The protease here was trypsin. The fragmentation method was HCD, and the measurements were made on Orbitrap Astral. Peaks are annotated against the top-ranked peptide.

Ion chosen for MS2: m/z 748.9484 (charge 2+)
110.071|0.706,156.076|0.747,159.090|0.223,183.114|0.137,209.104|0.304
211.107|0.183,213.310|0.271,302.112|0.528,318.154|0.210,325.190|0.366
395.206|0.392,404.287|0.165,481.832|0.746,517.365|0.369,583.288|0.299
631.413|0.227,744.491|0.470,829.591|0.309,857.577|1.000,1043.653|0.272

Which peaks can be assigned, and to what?
156.08 (y1), 517.37 (b2), 631.41 (b3), 744.49 (b4), 857.58 (b5), 1043.65 (b6), 209.10 (y2-H2O), 110.07 (imm. H), 159.09 (imm. W)

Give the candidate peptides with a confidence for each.
(tmtpro)-VLNLLWNLAH - confident, 99%

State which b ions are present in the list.
b2, b3, b4, b5 and b6.